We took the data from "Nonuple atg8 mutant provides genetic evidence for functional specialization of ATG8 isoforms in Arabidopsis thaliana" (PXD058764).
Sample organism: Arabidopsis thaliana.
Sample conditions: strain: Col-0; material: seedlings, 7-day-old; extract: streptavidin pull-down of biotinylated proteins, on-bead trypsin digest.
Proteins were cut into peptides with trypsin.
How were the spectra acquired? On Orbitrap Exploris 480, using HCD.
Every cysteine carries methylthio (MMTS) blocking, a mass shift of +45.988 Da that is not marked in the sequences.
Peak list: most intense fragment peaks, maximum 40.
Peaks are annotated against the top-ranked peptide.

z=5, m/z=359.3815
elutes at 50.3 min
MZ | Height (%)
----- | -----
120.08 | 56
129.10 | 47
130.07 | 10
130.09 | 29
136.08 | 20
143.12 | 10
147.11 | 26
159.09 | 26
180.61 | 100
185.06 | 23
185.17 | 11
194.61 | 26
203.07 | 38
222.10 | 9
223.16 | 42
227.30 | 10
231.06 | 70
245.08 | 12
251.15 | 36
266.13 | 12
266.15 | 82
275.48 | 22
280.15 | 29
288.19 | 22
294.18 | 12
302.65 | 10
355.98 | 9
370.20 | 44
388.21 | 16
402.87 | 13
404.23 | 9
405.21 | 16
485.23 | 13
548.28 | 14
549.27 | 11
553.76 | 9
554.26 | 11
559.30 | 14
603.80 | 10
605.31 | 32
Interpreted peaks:
* 120.08 = Imm-F
* 129.10 = y1-H2O
* 130.09 = y1-NH3
* 147.11 = y1
* 159.09 = Imm-W
* 194.61 = b3^2+
* 223.16 = a2
* 251.15 = b2
* 266.13 = int HQ
* 275.48 = b6^3+
* 280.15 = y4^2+
* 294.18 = y2
* 355.98 = precursor-NH3^5+
* 370.20 = b3-H2O
* 388.21 = b3
* 404.23 = y3-H2O
* 405.21 = y3-NH3
* 485.23 = y8^2+
* 549.27 = b9^2+
* 553.76 = y9^2+
* 554.26 = y9^2+ 13C
* 559.30 = y4
Leading candidate: HIHIWHGSEHHQFK (firm)
Formula: C83H113N27O19
Share of listed intensity explained: 51%
Cleavages seen: 8 of 13
Measured neutral mass: 1791.871 Da
Order not shown by the fragments: H1-I2, I4-W5, G7-E9, H11-Q12